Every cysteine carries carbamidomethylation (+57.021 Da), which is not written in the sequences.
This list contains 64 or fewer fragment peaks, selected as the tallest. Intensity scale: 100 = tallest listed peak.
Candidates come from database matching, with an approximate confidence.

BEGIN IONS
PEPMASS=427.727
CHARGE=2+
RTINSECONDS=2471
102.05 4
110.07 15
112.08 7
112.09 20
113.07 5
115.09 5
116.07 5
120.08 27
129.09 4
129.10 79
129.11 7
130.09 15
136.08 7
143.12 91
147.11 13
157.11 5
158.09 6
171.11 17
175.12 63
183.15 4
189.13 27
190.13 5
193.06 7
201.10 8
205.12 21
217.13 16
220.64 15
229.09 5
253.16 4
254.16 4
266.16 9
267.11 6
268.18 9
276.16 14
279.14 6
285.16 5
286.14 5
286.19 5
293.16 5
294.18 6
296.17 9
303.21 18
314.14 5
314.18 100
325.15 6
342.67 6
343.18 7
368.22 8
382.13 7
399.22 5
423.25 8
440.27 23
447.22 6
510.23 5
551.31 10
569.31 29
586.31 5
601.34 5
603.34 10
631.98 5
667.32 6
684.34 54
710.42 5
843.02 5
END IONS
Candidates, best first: {"GLDEHKR": "firm"}
Modified residues: none
Calculated mass: 853.4406 Da
Matched intensity: 47%
Bond coverage: 6 of 6
Residues the ladder does not order: none
Peak identities: 175.12 -> y1, 303.21 -> y2, 440.27 -> y3, 569.31 -> y4, 285.16 -> y4(2+), 684.34 -> y5, 342.67 -> y5(2+), 399.22 -> y6(2+), 171.11 -> b2, 286.14 -> b3, 157.11 -> y1-H2O, 158.09 -> y1-NH3, 286.19 -> y2-NH3, 423.25 -> y3-NH3, 551.31 -> y4-H2O, 276.16 -> y4-H2O(2+), 667.32 -> y5-NH3, 143.12 -> a2, 266.16 -> internal HK, 267.11 -> internal EH, 382.13 -> internal DEH, 102.05 -> immonium E, 110.07 -> immonium H, 112.09 -> immonium R-NH3, 129.11 -> immonium R

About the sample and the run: Recorded for this sample: run type: standard. The experiment used HCD for fragmentation. The sample consists of synthetic peptides.